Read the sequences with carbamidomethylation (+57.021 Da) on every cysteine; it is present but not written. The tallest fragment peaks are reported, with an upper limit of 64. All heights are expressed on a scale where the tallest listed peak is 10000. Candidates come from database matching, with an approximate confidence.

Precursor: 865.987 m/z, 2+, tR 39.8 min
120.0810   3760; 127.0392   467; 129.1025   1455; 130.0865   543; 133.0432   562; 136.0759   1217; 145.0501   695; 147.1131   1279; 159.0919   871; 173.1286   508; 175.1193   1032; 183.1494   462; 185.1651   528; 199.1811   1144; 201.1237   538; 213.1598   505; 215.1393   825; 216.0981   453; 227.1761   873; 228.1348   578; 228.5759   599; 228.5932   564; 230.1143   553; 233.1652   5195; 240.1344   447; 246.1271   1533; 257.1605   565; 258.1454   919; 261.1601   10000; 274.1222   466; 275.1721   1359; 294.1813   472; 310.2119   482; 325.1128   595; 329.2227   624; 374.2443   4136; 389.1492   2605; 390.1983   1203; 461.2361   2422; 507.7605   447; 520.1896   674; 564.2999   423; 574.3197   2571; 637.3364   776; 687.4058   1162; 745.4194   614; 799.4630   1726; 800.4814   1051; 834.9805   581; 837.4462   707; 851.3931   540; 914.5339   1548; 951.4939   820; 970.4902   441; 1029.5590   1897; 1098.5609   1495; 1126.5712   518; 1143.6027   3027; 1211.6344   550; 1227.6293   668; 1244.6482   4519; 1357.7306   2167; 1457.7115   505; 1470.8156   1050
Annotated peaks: {"y1": 147.1131, "y2": 275.1721, "y3": 390.1983, "y4": 461.2361, "y5": 574.3197, "y6": 687.4058, "y7": 800.4814, "y8": 914.5339, "y9": 1029.5590, "y10": 1143.6027, "y11": 1244.6482, "y12": 1357.7306, "y13": 1470.8156, "b2": 261.1601, "b3": 374.2443, "y1-H2O": 129.1025, "y1-NH3": 130.0865, "y2-H2O": 257.1605, "y2-NH3": 258.1454, "y10-NH3": 1126.5712, "y11-NH3": 1227.6293, "a2": 233.1652, "LL-CO internal": 199.1811, "LT internal": 215.1393, "TN internal": 216.0981, "LL internal": 227.1761, "NL internal": 228.1348, "imm F": 120.0810}
Leading candidate: IFLLTNN[Deamidated]NLLLADQK (prob. 95%)
Modifications: deamidation on N7
Chemical formula: C79H131N19O24
Calculated mass: 1729.9614 Da
Bond coverage: 13 of 14
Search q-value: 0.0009
Organism: Homo sapiens
Precursor neutral mass: 1729.959 Da

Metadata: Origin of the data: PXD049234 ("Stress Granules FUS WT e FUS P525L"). This sample is of Homo sapiens origin. Recorded for this sample: material: stress granule immunoprecipitate; genotype: FUS P525L; treatment: anti-GFP pull-down (GFP-G3BP1); stress: sodium arsenite 0.5 mM. The sample was digested using trypsin. Fragmentation: HCD; instrument: Orbitrap Exploris 480.